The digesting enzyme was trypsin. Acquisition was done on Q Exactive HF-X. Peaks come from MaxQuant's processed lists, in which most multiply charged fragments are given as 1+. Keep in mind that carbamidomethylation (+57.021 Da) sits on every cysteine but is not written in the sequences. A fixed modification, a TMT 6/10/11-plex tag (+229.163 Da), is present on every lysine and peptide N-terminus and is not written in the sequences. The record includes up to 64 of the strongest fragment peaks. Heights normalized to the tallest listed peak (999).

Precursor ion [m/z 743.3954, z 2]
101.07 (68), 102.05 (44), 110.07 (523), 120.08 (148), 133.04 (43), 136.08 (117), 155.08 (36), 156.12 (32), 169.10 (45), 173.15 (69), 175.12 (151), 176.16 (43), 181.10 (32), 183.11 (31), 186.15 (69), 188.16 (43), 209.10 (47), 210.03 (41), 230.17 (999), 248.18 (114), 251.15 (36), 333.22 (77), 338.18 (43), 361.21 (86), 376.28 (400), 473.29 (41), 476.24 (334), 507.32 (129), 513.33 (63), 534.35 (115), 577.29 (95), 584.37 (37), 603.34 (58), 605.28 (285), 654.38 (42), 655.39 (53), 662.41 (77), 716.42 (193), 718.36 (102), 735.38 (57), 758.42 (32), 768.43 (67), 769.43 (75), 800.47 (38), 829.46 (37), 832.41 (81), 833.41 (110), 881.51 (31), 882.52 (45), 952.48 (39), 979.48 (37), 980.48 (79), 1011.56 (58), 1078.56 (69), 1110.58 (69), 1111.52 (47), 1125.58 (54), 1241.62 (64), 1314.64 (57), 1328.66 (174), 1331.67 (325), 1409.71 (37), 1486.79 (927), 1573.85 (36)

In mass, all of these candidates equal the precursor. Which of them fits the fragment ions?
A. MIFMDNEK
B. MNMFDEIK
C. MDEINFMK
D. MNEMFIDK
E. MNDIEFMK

Option C. The number of matched b and y ions is 3 for A, 4 for B, 12 for C, 4 for D and 8 for E.

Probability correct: 99%
What each peak is: y1 = 376.28; y2 = 507.32; y3 = 654.38; y4 = 768.43; y5 = 881.51; y7 = 1125.58; b1 = 361.21; b2 = 476.24; b3 = 605.28; b4 = 718.36; b5 = 832.41; b6 = 979.48; a1 = 333.22; a3 = 577.29; imm(E) = 102.05; imm(F) = 120.08; intact tag = 230.17